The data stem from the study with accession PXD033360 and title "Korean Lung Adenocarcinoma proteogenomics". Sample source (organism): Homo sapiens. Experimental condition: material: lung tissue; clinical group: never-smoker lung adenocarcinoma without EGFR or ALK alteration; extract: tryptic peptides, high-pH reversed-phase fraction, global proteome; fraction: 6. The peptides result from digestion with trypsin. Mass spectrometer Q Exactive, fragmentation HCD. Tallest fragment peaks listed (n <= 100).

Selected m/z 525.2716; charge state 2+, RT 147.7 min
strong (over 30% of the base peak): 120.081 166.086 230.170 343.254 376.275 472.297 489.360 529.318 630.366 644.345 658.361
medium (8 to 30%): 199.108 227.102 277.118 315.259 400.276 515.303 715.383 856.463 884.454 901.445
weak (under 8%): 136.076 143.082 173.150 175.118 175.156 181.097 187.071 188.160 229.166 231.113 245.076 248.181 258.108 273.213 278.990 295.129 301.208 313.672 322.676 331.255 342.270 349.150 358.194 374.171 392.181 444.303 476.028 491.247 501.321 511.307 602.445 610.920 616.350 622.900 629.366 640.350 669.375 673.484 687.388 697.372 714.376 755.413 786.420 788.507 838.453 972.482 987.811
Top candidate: (+229.16)-IEGEPEF, near certain, 99%
Modified residues: a TMT 6/10/11-plex tag on the N-terminus; Chemical formula: C45[13C]4H73N8[15N]O16; Share of listed intensity explained: 64%; Bond coverage: 6 of 6; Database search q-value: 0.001; Protein: Periostin (POSTN, Q15063); Protein positions: 705-711; Species: Homo sapiens; Neutral mass: 1048.529 Da; Cleavage: one end was not made by the enzyme; Stretches of unproven order: none
Peak identities:
y1 166.086
y2 295.129
y3 392.181
b1 343.254
b2 472.297
b3 529.318
b4 658.361
b5 755.413
b6 884.454
y2-H2O 277.118
y3-H2O 374.171
b3-H2O 511.307
b4-H2O 640.350
a1 315.259
a2 444.303
a3 501.321
a4 630.366
a6 856.463
int. EG 187.071
int. EP-CO 199.108
int. EP 227.102
immonium F 120.081
intact tag 230.170